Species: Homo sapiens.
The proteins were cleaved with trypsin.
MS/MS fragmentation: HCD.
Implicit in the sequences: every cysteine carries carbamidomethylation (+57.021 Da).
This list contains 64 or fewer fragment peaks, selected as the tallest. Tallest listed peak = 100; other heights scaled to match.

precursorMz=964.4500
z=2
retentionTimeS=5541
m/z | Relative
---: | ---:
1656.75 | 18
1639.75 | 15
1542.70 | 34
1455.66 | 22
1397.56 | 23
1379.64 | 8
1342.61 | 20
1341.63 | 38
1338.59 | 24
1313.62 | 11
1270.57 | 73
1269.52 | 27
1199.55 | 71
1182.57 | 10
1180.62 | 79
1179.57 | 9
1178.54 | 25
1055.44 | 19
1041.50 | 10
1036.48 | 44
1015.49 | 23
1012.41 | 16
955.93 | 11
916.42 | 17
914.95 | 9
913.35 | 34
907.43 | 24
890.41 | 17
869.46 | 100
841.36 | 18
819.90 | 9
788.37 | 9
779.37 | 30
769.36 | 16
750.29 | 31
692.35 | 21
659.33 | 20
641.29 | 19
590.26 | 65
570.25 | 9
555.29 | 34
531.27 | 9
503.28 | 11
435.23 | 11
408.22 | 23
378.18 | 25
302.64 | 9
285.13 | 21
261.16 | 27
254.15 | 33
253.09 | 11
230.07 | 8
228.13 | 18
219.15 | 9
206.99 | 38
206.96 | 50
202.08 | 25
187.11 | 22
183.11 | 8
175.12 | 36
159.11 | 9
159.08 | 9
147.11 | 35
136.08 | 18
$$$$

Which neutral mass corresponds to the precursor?
It comes to 1926.885 Da, via (m/z − 1.00728) × 2.

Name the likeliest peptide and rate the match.
GTLNSNAAYEQSHFFNK (almost certain)

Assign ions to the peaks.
{"147.11": "y1", "261.16": "y2", "408.22": "y3", "555.29": "y4", "692.35": "y5", "779.37": "y6", "907.43": "y7", "1036.48": "y8", "1199.55": "y9", "1270.57": "y10", "1341.63": "y11", "1455.66": "y12", "1542.70": "y13", "1656.75": "y14", "159.08": "b2", "890.41": "y7-NH3", "254.15": "b3-H2O", "570.25": "b6-NH3", "641.29": "b7-NH3", "955.93": "precursor-NH3^2", "136.08": "imm Y"}

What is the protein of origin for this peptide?
Ligand-dependent nuclear receptor-interacting factor 1 (LRIF1, Q5T3J3), residues 706 to 722.